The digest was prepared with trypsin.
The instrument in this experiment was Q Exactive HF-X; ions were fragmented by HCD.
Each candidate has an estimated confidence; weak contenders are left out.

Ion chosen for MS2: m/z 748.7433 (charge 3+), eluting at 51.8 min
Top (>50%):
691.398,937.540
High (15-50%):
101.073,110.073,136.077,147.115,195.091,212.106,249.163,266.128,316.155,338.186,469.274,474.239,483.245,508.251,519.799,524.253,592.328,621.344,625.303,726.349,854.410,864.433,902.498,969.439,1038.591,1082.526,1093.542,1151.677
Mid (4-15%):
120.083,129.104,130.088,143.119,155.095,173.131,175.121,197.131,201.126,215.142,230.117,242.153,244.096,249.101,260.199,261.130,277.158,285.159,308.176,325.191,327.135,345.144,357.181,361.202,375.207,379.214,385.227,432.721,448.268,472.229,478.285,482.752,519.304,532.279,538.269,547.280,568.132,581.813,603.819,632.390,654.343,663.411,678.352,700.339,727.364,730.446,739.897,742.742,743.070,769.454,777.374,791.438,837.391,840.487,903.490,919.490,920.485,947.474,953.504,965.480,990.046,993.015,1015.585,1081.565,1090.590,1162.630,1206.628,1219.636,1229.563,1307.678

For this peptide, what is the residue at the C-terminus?
K, lysine.

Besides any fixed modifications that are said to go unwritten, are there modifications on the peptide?
No.

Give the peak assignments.
147.115: y1 | 260.199: y2 | 448.268: y4 | 519.304: y5 | 632.390: y6 | 769.454: y7 | 385.227: y7++ | 840.487: y8 | 937.540: y9 | 469.274: y9++ | 1038.591: y10 | 519.799: y10++ | 1151.677: y11 | 990.046: y18++ | 266.128: b2 | 379.214: b3 | 621.344: b5 | 375.207: b6++ | 864.433: b7 | 432.721: b7++ | 965.480: b8 | 483.245: b8++ | 1093.542: b9 | 547.280: b9++ | 1206.628: b10 | 603.819: b10++ | 1307.678: b11 | 654.343: b11++ | 993.015: b18++ | 129.104: y1-H2O | 130.088: y1-NH3 | 739.897: y14-NH3++ | 249.101: b2-NH3 | 361.202: b3-H2O | 947.474: b8-H2O | 474.239: b8-H2O++ | 538.269: b9-H2O++ | 742.742: p-H2O+++ | 743.070: p-NH3+++ | 197.131: internal LT-H2O | 212.106: internal TQ-H2O | 215.142: internal LT | 230.117: internal TQ | 242.153: internal QI | 244.096: internal QD | 327.135: internal QDT-H2O | 345.144: internal QDT | 357.181: internal LQD | 101.073: Q immonium | 110.073: H immonium

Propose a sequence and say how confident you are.
HQIELQDTQLTPAHLAGMIK
Reliability: confident, 99%
Likely interfering peptide: GHIGLNVPNIM(+15.99)LDQTTGEYR, charge 3, m/z 748.72; its peaks: 175.121: y1 | 195.091: b2 | 308.176: b3 | 338.186: y2 | 478.285: b5 | 524.253: y4 | 592.328: b6 | 625.303: y5 | 691.398: b7 | 726.349: y6 | 854.410: y7 | 902.498: b9 | 969.439: y8 | 1015.585: b10 | 1082.526: y9 | 1229.563: y10